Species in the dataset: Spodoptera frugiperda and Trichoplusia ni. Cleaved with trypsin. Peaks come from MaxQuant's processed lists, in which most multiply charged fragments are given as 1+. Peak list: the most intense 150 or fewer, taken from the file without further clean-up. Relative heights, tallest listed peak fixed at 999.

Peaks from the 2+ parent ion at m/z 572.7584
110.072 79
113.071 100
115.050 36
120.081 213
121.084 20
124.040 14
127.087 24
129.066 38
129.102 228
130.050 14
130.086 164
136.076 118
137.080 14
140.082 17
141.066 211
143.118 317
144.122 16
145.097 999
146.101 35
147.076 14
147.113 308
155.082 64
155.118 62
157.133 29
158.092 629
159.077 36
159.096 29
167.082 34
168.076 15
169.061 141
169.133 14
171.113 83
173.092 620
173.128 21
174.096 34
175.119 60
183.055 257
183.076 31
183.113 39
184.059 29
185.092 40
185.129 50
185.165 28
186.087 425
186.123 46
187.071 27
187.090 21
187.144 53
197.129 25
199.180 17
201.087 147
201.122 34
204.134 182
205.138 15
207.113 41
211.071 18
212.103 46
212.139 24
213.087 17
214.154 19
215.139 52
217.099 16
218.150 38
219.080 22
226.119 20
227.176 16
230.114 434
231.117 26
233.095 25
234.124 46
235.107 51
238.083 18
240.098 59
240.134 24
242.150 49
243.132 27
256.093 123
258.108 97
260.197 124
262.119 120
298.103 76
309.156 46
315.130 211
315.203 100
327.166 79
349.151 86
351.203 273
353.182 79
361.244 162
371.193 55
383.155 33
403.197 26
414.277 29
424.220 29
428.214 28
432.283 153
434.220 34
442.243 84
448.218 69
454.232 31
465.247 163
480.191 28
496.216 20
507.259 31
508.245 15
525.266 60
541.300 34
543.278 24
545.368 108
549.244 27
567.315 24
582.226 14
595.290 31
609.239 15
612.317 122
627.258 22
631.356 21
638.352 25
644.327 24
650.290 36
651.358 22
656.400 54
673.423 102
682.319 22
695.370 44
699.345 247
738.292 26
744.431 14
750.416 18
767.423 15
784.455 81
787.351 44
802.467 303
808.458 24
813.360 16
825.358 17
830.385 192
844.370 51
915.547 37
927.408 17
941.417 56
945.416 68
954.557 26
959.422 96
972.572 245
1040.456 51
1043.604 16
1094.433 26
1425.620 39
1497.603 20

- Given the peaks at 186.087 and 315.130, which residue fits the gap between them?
  The interval measures 129.043 and matches glutamate (E), residue mass 129.043.

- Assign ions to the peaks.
  147.113 y1, 204.134 y2, 351.203 y3, 465.247 y4, 612.317 y5, 699.345 y6, 830.385 y7, 959.422 y8, 186.087 b2, 315.130 b3, 129.102 y1-H2O, 130.086 y1-NH3, 186.123 y2-H2O, 448.218 y4-NH3, 595.290 y5-NH3, 682.319 y6-NH3, 813.360 y7-NH3, 941.417 y8-H2O, 168.076 b2-H2O, 169.061 b2-NH3, 298.103 b3-NH3, 158.092 a2, 349.151 internal-SFN, 480.191 internal-MSFN, 496.216 internal-SFNF, 120.081 immonium F, 121.084 immonium F M+1, 159.096 a2 M+1, 187.090 b2 M+1, 205.138 y2 M+1

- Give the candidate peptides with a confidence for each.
  * NAEMSFNFGK | very strong